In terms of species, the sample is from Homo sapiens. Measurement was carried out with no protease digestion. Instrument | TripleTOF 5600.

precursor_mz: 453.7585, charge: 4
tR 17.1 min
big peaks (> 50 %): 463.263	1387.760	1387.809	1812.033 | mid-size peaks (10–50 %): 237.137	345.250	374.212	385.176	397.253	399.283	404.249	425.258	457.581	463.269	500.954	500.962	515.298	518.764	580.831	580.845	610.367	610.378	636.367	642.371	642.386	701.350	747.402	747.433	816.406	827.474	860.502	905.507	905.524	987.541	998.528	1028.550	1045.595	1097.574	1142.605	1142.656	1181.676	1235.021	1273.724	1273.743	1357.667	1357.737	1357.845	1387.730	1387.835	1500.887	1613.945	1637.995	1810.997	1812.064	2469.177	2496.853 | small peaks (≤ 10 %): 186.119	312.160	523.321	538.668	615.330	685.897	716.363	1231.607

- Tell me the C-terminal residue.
  The residue is lysine (K).

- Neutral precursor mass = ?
  Multiplying (m/z − 1.00728) by 4 gives a neutral mass of 1811.005 Da.

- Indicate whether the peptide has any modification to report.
  Yes. To report: cyclisation to pyroglutamate on the N-terminus.

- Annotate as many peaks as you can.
  345.250 y3 +VVK, 610.367 y5 +QH, 747.433 y6 +H, 374.212 y6^2+, 860.502 y7 +L, 523.321 y9^2+ +GK, 580.831 y10^2+ +D, 1273.743 y11 +L, 425.258 y11^3+, 1387.760 y12 +N, 463.263 y12^3+, 1500.887 y13 +I, 500.962 y13^3+, 1613.945 y14 +L, 312.160 b3 +[Gln->pyro-Glu]-QSL, 1142.656 y10-18

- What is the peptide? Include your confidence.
  [Gln->pyro-Glu]-QSLINLDGKLHQHVVK
How sure: 99%

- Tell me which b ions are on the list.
  b3.

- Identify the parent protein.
  Type 2 phosphatidylinositol 4,5-bisphosphate 4-phosphatase (PIP4P2, Q8N4L2), residues 62 to 77.